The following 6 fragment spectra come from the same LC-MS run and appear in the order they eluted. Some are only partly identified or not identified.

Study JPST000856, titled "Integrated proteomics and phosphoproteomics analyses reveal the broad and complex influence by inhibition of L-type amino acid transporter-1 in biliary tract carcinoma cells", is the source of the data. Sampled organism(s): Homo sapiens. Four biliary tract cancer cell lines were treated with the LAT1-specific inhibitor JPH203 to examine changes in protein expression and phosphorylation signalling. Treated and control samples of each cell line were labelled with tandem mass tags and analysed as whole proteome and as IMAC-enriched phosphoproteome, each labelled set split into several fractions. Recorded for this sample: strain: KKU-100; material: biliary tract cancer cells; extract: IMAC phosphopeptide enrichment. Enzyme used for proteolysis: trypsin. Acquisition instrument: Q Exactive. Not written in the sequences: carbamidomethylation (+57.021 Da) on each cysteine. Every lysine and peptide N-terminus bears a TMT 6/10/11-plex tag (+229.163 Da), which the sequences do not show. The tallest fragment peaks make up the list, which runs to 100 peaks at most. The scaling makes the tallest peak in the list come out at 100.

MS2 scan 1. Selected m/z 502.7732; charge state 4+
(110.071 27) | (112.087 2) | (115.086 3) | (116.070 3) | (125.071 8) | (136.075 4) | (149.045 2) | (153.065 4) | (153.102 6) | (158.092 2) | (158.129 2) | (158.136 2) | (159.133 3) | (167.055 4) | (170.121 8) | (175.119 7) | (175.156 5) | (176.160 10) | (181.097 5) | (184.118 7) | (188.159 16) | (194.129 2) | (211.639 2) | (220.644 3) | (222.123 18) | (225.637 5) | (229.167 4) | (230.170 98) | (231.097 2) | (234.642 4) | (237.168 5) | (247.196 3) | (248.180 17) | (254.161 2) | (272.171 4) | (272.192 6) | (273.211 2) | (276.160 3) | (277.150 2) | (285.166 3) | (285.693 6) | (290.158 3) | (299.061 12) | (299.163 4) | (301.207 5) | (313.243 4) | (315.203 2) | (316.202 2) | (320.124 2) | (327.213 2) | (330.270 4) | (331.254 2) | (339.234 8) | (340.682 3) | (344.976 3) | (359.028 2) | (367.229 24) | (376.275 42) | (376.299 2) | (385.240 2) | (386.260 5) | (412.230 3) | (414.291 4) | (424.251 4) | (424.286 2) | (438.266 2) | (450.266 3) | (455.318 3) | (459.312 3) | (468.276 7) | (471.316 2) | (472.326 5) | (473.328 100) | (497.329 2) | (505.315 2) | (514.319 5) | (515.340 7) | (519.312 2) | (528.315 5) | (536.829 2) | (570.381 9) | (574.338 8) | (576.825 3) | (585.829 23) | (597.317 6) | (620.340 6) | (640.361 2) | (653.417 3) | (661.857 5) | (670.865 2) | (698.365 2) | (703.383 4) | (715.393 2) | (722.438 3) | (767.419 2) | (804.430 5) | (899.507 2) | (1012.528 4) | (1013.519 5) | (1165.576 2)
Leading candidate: HTETKN[Deamidated]S[Phospho]TPPK 0.75
Fragment matches: 110.071 immonium H; 184.118 b1 2+; 225.637 b2-H2O 2+; 230.170 intact tag; 231.097 TE internal; 234.642 b2 2+; 237.168 y2 2+; 285.693 y3 2+; 290.158 b3-H2O 2+; 299.163 b3 2+; 327.213 y4-H2O 2+; 339.234 a1; 340.682 b4-H2O 2+; 367.229 b1; 376.275 y1; 450.266 b2-H2O; 455.318 y2-H2O; 459.312 TK internal; 468.276 b2; 473.328 y2; 519.312 b5-H2O 2+; 528.315 b5 2+; 570.381 y3; 574.338 TKN[Deamidated] internal; 576.825 b6-H2O 2+; 585.829 b6 2+; 597.317 b3; 620.340 b7-H3PO4 2+; 653.417 y4-H2O; 670.865 b8-H3PO4 2+; 698.365 b4; 703.383 ETKN[Deamidated] internal

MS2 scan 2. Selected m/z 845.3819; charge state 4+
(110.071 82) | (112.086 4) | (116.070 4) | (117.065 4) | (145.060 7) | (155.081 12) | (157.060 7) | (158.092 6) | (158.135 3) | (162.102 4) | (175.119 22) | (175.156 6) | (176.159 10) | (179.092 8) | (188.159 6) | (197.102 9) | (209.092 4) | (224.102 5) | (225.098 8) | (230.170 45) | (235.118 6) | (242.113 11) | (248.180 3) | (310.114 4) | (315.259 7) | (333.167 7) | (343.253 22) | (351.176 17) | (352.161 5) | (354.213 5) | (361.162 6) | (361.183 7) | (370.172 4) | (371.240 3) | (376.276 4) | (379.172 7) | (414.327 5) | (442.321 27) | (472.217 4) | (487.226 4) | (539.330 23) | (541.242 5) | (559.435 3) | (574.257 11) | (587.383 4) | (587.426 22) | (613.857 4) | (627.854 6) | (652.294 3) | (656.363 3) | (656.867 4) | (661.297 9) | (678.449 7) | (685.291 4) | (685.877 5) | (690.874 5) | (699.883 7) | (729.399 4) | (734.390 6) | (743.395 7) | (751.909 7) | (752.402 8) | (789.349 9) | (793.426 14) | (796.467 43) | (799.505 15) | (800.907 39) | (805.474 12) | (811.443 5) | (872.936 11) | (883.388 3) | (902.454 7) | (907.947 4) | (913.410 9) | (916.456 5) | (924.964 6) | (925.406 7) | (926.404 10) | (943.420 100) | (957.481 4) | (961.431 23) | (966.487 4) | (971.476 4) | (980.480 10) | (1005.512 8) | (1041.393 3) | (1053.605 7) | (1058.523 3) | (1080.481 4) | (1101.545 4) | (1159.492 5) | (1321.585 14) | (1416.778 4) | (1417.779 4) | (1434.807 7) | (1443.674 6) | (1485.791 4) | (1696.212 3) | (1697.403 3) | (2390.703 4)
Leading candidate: LVPRPGSGSSSGSSNSGSQPGSHPGSQSGS[Phospho]GER via the M+1 peak 0.65; or LVPRPGSGSSSGSSNSGSQPGSHPGSQS[Phospho]GSGER via the M+1 peak 0.20
Fragment matches (top candidate): 110.071 immonium H; 112.086 immonium R-NH3; 158.092 y1-NH3; 175.119 y1; 224.102 PGS-H2O internal; 230.170 intact tag; 242.113 PGS internal; 315.259 a1; 343.253 b1; 361.183 y3; 370.172 GSQP internal; 379.172 PGSH internal; 414.327 a2; 442.321 b2; 472.217 y10-H3PO4 2+; 487.226 y5-H3PO4; 574.257 y6-H3PO4; 627.854 b11 2+; 656.363 b12 2+; 656.867 b12 2+ isotope; 661.297 y14-H3PO4 2+; 678.449 b4-NH3; 690.874 b13-H2O 2+; 699.883 b13 2+; 734.390 b14-H2O 2+; 743.395 b14 2+; 789.349 y8-H3PO4; 943.420 y10-H3PO4; 971.476 b19-NH3 2+; 1041.393 y10; 1080.481 y11-H3PO4; 1321.585 y14-H3PO4; 1485.791 b14

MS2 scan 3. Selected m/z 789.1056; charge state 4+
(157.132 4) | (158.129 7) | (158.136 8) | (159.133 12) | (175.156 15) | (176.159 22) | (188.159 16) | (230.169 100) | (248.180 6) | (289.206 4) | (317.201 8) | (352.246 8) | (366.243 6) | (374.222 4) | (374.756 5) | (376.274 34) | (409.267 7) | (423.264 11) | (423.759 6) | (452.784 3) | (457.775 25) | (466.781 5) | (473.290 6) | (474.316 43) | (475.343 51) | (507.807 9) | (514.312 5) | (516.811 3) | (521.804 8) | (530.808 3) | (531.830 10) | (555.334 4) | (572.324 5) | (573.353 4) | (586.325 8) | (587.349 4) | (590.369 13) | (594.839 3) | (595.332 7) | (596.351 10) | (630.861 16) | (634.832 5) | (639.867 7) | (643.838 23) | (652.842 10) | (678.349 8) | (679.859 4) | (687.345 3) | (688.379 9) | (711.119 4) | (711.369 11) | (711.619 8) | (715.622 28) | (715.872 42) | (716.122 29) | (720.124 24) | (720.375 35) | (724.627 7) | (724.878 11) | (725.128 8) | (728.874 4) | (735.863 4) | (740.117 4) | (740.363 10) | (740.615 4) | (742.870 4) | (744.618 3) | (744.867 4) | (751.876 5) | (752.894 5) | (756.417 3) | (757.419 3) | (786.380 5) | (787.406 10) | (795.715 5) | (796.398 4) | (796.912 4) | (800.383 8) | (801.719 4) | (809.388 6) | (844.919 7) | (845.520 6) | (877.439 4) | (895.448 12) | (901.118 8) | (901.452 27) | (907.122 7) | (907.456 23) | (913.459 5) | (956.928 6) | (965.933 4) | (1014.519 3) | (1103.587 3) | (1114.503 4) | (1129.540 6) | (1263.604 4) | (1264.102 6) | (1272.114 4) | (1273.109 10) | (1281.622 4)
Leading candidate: SGKNS[Phospho]QEDS[Phospho]EDS[Phospho]EDKDVK 0.98
Elemental formula: C109[13C]16H208N27[15N]4O56P3 | Monoisotopic mass: 3152.4012 Da
Fragment matches: 230.169 intact tag; 289.206 a1; 317.201 b1; 366.243 b3 2+; 374.222 b2; 376.274 y1; 423.264 b4 2+; 457.775 b5-H3PO4 2+; 474.316 y4 2+; 475.343 y2; 521.804 b6-H3PO4 2+; 531.830 y5 2+; 586.325 b7-H3PO4 2+; 587.349 y6-H2O 2+; 590.369 y3; 596.351 y6 2+; 630.861 y7-H3PO4 2+; 643.838 b8-H3PO4 2+; 688.379 y8-H3PO4 2+; 752.894 y9-H3PO4 2+; 845.520 b4

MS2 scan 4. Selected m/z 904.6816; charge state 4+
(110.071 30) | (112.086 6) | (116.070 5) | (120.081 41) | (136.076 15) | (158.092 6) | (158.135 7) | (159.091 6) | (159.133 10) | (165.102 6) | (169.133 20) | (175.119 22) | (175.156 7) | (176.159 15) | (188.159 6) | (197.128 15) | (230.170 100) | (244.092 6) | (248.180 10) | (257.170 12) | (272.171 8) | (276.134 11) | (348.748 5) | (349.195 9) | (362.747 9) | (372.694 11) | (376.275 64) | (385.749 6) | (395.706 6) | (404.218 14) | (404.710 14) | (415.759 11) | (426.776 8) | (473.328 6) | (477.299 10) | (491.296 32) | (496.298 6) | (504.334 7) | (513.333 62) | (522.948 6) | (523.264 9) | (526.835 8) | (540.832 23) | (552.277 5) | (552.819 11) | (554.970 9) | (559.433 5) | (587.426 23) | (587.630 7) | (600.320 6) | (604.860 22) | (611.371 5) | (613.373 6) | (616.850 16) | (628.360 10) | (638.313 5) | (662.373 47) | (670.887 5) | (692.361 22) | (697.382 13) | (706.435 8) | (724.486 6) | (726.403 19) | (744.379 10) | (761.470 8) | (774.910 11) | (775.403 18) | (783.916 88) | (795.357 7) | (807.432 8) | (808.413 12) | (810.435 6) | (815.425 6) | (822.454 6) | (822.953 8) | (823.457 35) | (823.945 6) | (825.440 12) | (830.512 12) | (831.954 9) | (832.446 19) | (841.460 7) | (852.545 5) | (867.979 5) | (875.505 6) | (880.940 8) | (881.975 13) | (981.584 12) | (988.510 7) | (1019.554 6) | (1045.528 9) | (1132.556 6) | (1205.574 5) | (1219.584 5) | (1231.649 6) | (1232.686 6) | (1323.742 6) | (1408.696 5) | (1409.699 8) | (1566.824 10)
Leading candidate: KHQEVQDQDPVFQGSDSSGYQS[Phospho]DHK via the M+2 peak 0.95; or KHQEVQDQDPVFQ[Deamidated]GSDSSGYQS[Phospho]DHK via the M+1 peak 0.05
Elemental formula: C143[13C]12H237N39[15N]3O55P | Monoisotopic mass: 3612.7091 Da
Fragment matches (top candidate): 110.071 immonium H; 120.081 immonium F; 136.076 immonium Y; 169.133 PV-CO internal; 197.128 PV internal; 230.170 intact tag; 244.092 QD internal; 257.170 y2 2+; 276.134 FQ internal; 349.195 y4-H3PO4 2+; 362.747 b2 2+; 376.275 y1; 426.776 b3 2+; 491.296 b4 2+; 513.333 y2; 522.948 b9 3+; 523.264 y7-H3PO4 2+; 540.832 b5 2+; 559.433 a1; 587.426 b1; 604.860 b6 2+; 628.360 y3; 662.373 b7 2+; 697.382 y4-H3PO4; 724.486 b2; 726.403 b8 2+; 774.910 b9-H2O 2+; 775.403 b9-NH3 2+; 783.916 b9 2+; 795.357 y4; 825.440 y5-H3PO4; 832.446 b10 2+; 852.545 b3; 881.975 b11 2+; 981.584 b4; 988.510 y6-H3PO4; 1045.528 y7-H3PO4; 1132.556 y8-H3PO4; 1219.584 y9-H3PO4; 1323.742 b7; 1566.824 b9

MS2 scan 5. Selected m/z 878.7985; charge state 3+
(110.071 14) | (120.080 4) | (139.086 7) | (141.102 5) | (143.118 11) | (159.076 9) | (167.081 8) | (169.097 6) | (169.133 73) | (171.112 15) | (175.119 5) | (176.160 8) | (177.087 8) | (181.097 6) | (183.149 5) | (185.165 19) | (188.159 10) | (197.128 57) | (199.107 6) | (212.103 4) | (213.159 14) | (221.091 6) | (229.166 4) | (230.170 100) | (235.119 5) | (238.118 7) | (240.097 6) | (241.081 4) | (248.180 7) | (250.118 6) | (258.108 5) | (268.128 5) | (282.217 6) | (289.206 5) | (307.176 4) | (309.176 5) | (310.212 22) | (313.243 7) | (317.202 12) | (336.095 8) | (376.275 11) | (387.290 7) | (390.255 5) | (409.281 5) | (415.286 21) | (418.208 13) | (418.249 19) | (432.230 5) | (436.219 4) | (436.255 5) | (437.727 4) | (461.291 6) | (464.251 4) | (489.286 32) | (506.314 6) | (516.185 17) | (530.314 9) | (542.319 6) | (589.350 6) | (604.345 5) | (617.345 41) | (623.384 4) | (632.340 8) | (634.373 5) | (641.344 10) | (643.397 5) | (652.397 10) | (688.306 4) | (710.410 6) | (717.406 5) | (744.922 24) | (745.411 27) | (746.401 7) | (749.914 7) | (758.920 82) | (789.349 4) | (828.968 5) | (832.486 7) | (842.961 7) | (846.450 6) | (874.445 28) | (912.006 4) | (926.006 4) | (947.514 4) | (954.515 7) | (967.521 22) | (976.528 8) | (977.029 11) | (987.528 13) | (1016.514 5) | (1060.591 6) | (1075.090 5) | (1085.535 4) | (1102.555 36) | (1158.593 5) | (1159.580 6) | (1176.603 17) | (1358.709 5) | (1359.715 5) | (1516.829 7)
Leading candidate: STAQQELDGKPAS[Phospho]PTPVIVAS 0.75; or STAQQELDGKPASPT[Phospho]PVIVAS 0.20
Fragment matches (top candidate): 159.076 y2-H2O; 177.087 y2; 230.170 intact tag; 289.206 a1; 310.212 PVI internal; 317.202 b1; 336.095 PAS[Phospho] internal; 390.255 a2; 409.281 PVIV internal; 418.249 b2; 461.291 a3; 489.286 b3; 530.314 DGK internal; 589.350 a4; 617.345 b4; 643.397 LDGK internal; 749.914 b10-H2O 2+; 758.920 b10 2+; 842.961 b12 2+; 846.450 a6; 874.445 b6; 926.006 b14-H3PO4 2+; 976.528 b15-H3PO4 2+; 977.029 b15-H3PO4 2+ isotope; 987.528 b7; 1016.514 b15-H2O 2+; 1085.535 b8-NH3; 1102.555 b8; 1159.580 b9; 1516.829 b10

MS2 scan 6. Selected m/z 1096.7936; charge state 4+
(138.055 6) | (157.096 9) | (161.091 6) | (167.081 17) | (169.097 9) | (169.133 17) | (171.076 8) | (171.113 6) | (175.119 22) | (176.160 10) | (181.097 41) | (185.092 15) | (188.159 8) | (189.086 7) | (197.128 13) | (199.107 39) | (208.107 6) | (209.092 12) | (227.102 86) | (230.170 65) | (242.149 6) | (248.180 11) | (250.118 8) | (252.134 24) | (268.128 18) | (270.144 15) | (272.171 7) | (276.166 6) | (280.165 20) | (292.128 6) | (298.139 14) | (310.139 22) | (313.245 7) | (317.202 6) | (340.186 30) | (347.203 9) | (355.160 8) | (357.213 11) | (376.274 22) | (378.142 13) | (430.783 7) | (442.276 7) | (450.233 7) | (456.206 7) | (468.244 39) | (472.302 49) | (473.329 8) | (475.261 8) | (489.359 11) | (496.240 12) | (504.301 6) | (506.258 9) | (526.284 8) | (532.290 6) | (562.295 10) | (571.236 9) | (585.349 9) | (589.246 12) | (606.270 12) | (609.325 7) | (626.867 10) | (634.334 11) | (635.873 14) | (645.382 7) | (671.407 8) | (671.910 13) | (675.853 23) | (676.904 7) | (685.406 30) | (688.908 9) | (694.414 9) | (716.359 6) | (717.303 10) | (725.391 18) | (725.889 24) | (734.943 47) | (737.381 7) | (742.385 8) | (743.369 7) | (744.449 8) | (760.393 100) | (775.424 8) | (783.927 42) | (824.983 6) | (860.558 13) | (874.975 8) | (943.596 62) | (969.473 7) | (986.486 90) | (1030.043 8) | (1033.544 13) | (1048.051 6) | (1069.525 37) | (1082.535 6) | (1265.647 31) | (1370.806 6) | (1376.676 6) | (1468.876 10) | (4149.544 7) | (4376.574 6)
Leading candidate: SSVKT[Phospho]PETVVPTAPELQPSTSTDQPVT[Phospho]PEPTSQATR via the M+2 peak 0.90
Elemental formula: C176[13C]8H305N45[15N]2O71P2 | Monoisotopic mass: 4381.1385 Da
Fragment matches: 157.096 PS-CO internal; 161.091 ST-CO internal; 167.081 PS-H2O internal; 169.097 AP internal; 169.133 VP-CO internal; 171.076 ST-H2O internal; 171.113 PT-CO internal; 175.119 y1; 181.097 PT-H2O internal; 185.092 PS internal; 189.086 ST internal; 197.128 VP internal; 199.107 PT internal; 209.092 PE-H2O internal; 227.102 PE internal; 230.170 intact tag; 242.149 LQ internal; 252.134 PTA-H2O internal; 270.144 PTA internal; 276.166 y2; 298.139 APE internal; 317.202 b1; 340.186 PEL internal; 347.203 y3; 378.142 PVT[Phospho] internal; 430.783 b4 2+; 468.244 PELQ internal; 472.302 b5-H3PO4 2+; 475.261 y4; 496.240 PTAPE internal; 526.284 PETVV internal; 562.295 y5; 585.349 b7-H3PO4 2+; 589.246 PSTSTD internal; 609.325 PTAPEL internal; 634.334 b7 2+; 635.873 b8-H3PO4 2+; 675.853 b8-H2O 2+; 685.406 b9-H3PO4 2+; 725.391 b9-H2O 2+; 725.889 b9-H2O 2+ isotope; 734.943 b10-H3PO4 2+; 742.385 y7-H2O; 743.369 y7-NH3; 760.393 y7; 783.927 b10 2+; 860.558 b4; 943.596 b5-H3PO4; 986.486 y9; 1069.525 y10-H3PO4; 1265.647 y12-H3PO4; 1468.876 b10-H3PO4